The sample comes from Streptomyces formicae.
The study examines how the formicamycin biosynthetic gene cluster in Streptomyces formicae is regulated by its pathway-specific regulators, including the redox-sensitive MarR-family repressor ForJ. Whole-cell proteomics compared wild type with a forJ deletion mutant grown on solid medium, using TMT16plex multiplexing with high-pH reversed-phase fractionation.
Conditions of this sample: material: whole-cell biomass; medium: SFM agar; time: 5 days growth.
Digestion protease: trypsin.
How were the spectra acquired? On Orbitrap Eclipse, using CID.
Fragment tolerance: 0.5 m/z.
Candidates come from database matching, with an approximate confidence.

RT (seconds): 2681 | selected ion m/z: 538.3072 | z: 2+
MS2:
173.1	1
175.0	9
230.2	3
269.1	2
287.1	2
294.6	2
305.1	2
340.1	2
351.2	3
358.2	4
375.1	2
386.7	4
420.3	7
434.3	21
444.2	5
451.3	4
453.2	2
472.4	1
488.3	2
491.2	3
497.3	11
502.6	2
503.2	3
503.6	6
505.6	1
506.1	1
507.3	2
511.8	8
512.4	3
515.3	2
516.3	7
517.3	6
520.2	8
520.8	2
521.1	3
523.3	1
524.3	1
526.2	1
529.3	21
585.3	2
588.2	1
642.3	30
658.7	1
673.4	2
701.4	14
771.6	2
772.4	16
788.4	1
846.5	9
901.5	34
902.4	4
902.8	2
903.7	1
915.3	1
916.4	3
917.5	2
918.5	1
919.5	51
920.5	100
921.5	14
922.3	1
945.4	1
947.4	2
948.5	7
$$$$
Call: (+304.21)-EGPLAER
Confidence: about even
Not ruled out: (+304.21)-EGPIAER (about even)
Precursor neutral mass: 1074.600 Da
Peak identities, assuming the first:
175.0,y1
642.3,y6
434.3,b1
491.2,b2
701.4,b4
772.4,b5
901.5,b6
358.2,y3-NH3
529.3,p-H2O++
902.4,b6 isotope